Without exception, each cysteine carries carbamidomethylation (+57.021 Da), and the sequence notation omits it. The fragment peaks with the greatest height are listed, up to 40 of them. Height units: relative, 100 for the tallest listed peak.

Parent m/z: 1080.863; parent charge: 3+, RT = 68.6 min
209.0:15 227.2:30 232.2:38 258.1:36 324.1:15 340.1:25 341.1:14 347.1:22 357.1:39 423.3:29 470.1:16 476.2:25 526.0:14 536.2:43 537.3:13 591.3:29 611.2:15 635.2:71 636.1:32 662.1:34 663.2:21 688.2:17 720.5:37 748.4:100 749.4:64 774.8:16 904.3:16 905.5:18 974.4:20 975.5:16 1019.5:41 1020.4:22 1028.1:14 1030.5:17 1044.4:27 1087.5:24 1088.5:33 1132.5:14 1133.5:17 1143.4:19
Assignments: y2+ (232.2) | y3+ (347.1) | y4+ (476.2) | y5+ (591.3) | y6+ (662.1) | y8+ (904.3) | y9+ (1019.5) | y10+ (1132.5) | b2+ (209.0) | b3+ (324.1) | b5+ (536.2) | b6+ (635.2) | b7+ (748.4) | b9+ (974.4) | b10+ (1087.5) | b12++ (688.2) | b8++ or b4+ (423.3) | b5+ isotope (537.3) | b6+ isotope (636.1) | y9+ isotope (1020.4)
Leading candidate: HADVLVLPELWTTGYDLANLDELADEDGR
Assignment confidence: 0.99
Lower-ranked matches: nothing close
Formula: C143H218N36O50; Matched intensity: 56%; Bond coverage: 16 of 28; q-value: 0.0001; Measured neutral mass: 3239.567 Da

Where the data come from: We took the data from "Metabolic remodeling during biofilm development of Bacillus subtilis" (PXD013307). The origin of the sample is Bacillus subtilis subsp. subtilis NCIB 3610 = ATCC 6051 = DSM 10. Experimental condition: strain: NCIB 3610; material: pellicle biofilm cells; time: 32 h. Enzyme: trypsin. The fragmentation method was HCD. Fragments were measured at unit resolution, so match them within 0.5 m/z.